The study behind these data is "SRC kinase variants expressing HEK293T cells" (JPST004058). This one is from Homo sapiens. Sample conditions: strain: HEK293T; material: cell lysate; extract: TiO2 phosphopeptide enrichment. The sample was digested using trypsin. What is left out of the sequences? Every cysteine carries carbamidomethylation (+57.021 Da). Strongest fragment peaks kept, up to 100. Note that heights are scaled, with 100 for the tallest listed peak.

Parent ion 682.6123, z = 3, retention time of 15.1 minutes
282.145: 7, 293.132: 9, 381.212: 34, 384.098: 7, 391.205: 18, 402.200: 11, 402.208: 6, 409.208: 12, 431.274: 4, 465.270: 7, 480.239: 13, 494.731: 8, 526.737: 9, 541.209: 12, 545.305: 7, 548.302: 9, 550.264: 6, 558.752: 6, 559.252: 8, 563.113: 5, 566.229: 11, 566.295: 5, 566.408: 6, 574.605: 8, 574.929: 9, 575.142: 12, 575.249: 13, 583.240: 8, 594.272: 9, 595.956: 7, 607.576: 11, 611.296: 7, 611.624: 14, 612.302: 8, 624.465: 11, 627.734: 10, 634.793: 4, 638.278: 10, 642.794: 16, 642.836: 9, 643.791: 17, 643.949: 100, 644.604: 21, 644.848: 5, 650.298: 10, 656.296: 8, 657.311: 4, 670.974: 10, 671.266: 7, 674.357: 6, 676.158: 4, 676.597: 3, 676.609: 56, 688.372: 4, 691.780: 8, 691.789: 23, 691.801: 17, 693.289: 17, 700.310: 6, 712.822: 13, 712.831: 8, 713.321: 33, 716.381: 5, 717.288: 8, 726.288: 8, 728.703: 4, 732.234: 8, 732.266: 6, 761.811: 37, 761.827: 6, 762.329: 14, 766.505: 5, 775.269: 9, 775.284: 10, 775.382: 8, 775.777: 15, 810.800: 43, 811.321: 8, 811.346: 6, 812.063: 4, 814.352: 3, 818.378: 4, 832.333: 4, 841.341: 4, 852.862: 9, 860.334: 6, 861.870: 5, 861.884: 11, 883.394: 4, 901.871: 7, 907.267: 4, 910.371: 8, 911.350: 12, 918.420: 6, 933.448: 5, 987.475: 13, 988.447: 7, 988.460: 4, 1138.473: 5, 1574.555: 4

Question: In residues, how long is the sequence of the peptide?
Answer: 17 residues.

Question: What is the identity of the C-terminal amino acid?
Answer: Lysine (K)

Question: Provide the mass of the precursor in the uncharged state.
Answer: Multiplying (m/z − 1.00728) by 3 gives a neutral mass of 2044.815 Da.

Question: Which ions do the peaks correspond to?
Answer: y(3) +RQK 431.274; y(4) +N 545.305; y(5) +E 674.357; y(6)++ +E 402.208; y(7) +D 918.420; y(11)++ 691.780; y(12)++ +S[+79.9663] 775.284; y(13)++ +A 810.800; y(14)++ +V 860.334; y(15)+++ +T 607.576; y(9)-H3PO4++ 558.752; y(10)-H3PO4++ 594.272; y(11)-H3PO4++ 642.794; y(12)-H3PO4++ 726.288; y(13)-H3PO4++ 761.811; y(14)-H3PO4++ 811.346; y(15)-H3PO4++ 861.870; y(15)-H2O++ 901.871; b(4)-NH3 409.208; b(5)-NH3 480.239; b(6)-H3PO4 566.295; b(8)-H2O 814.352; precursor-H2O+++ 676.609; y(9)-H3PO4++ 13C 559.252

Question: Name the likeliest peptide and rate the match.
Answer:
- QPTVAS[+79.9663]PAES[+79.9663]DEENRQK 0.99